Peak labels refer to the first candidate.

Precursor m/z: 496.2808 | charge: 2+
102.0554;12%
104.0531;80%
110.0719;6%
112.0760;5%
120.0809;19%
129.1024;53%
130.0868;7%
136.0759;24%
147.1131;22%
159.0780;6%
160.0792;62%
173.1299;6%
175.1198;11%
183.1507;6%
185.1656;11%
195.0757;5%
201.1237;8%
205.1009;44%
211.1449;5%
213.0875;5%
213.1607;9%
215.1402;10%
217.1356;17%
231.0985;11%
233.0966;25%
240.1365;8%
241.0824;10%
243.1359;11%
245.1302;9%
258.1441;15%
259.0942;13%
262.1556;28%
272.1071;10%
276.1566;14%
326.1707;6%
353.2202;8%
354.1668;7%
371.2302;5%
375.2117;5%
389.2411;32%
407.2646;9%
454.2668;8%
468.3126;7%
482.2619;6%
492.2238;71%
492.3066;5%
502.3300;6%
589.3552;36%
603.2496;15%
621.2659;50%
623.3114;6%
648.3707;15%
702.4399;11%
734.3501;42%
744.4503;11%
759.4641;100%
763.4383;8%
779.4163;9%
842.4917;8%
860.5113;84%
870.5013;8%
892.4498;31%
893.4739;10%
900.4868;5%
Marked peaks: y1 +K (147.1131), y2 +E (276.1566), y3 +L (389.2411), y4 +I (502.3300), y5 +S (589.3552), y6 +L (702.4399), y7 +G (759.4641), y8 +T (860.5113), b2 +MT (233.0966), y1-H2O (129.1024), y1-NH3 (130.0868), y2-H2O (258.1441), y3-H2O (371.2302), b3-H2O (272.1071), a2 (205.1009), int. TG (159.0780), int. LS-CO (173.1299), int. LS (201.1237), int. LE-CO (215.1402), int. LE (243.1359), immonium E (102.0554), immonium M (104.0531)
Potential peptides:
1) MTGLSILEK, almost certain
Modifications: none | Elemental formula: C43H78N10O14S | Calculated mass: 990.5420 Da | Bonds covered: 8 of 8 | Protein: HEAT repeat protein (MMP1033, Q6LYF8) | Residues: 656-664

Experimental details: Species in the dataset: Nitratidesulfovibrio vulgaris str. Hildenborough and Methanococcus maripaludis S2. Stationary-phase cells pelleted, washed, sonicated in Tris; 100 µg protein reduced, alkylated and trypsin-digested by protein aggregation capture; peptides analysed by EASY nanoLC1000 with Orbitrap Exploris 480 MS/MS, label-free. Conditions of this sample: treatment: monoculture; material: whole cells; medium: CCMA medium, anaerobic, 37 °C; time: stationary phase. For digestion, trypsin was used. Note that the data were acquired on Orbitrap Exploris 480 with HCD fragmentation.